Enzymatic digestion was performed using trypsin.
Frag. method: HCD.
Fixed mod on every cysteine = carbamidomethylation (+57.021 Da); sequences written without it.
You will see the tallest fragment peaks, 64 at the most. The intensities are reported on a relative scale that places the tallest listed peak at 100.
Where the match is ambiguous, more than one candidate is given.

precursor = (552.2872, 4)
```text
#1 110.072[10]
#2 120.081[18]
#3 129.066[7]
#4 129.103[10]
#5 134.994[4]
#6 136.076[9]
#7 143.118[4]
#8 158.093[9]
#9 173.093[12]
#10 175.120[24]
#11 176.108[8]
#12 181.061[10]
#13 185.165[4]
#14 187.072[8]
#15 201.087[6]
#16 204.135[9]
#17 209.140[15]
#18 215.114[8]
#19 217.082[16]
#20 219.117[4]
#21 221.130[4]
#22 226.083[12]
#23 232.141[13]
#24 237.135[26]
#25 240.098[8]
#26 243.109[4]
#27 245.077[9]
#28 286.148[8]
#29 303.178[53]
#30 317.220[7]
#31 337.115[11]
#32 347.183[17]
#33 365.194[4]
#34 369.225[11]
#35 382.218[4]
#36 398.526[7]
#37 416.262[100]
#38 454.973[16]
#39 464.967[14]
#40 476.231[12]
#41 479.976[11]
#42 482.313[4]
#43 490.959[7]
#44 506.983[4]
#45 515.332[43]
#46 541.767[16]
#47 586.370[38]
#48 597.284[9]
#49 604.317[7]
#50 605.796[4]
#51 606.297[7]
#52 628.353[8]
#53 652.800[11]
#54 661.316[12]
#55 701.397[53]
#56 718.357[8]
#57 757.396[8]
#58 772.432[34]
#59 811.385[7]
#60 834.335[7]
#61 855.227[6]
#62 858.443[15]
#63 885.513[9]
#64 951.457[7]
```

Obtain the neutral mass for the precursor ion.
2205.120 Da = 4 × (m/z − 1.00728).

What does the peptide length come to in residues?
Number of residues: 20.

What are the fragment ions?
110.07 is imm(H); 129.07 is internal AG; 158.09 is y(1)-NH3; 173.09 is internal EA-CO; 175.12 is y(1); 187.07 is internal AD; 201.09 is internal EA; 209.14 is a(2); 215.11 is y(2)-NH3; 232.14 is y(2); 237.14 is b(2); 243.11 is internal NQ; 286.15 is y(3)-NH3; 303.18 is y(3); 347.18 is b(3)-H2O; 365.19 is b(3); 398.53 is b(10)+++; 416.26 is y(4); 476.23 is b(8)++; 515.33 is y(5); 586.37 is y(6); 597.28 is b(10)++; 604.32 is b(5)-H2O; 652.80 is b(11)-NH3++; 661.32 is b(11)++; 701.40 is y(7); 772.43 is y(8); 885.51 is y(9); 951.46 is b(8)

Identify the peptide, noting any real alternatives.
{"HVQKQ[Deamidated]EAENQQLADAVLAGR": "95%"}

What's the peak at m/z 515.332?
The peak at m/z 515.332 belongs to y(5), i.e. the last 5 residues (VLAGR), charge 1+.

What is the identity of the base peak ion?
Assignment for m/z 416.262: y(4), i.e. the last 4 residues (LAGR), charge 1+.

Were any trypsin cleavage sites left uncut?
The missed-cleavage count is 1, with no cut after K4.